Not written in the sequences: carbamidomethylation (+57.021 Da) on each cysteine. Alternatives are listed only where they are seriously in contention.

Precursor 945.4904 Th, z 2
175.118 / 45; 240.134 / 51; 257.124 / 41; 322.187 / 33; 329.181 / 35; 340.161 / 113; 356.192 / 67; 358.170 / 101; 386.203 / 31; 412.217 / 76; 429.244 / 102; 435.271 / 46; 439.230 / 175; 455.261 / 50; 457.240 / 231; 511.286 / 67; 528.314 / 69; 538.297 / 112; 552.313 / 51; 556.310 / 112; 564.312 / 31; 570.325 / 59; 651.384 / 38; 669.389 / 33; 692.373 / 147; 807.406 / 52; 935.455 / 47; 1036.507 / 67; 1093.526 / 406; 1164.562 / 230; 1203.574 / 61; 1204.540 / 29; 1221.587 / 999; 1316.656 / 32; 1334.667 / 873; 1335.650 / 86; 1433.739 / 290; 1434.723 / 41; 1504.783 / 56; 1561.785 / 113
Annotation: 1221.587 is y(11); 1334.667 is y(12); 1093.526 is y(9); 1433.739 is y(13); 457.240 is b(6); 1164.562 is y(10); 439.230 is b(6)-H2O; 692.373 is y(5); 1561.785 is y(15); 538.297 is b(7)-H2O; 556.310 is b(7); 429.244 is a(6); 358.170 is int. AGTQ; 528.314 is a(7); 1036.507 is y(8); 1203.574 is y(11)-H2O; 1504.783 is y(14); 807.406 is y(6); 240.134 is b(3)-H2O; 935.455 is y(7); 435.271 is y(3); 175.118 is y(1); 257.124 is int. GAGA; 651.384 is b(8)-H2O; 329.181 is b(4); 322.187 is y(2); 669.389 is b(8); 1316.656 is y(12)-H2O; 564.312 is y(4); 386.203 is b(5)
Likeliest peptide: VTGAGAVIGAGTQDQELFR (0.99)
Modifications: none
Calculated mass: 1888.9643 Da
Explained intensity: 88%
Protein: Uncharacterized protein (SMACR_05790, A0A8S8ZEN5)
Measured neutral mass: 1888.966 Da
Order not fixed by the main ion series: V1-A4

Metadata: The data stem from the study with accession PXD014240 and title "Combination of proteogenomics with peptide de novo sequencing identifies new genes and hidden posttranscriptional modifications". Sampled organism(s): Sordaria macrospora. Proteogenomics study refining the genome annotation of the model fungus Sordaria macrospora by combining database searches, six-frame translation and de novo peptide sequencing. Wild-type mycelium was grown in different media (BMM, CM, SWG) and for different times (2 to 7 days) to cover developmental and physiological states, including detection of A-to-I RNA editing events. Sample conditions: strain: R19027 (wild type); genotype: wild type; genome: PRJNA391581; material: mycelium; time: 7 days; medium: BMM liquid medium; method: trypsin digestion, pH 8. The proteins were cleaved with trypsin.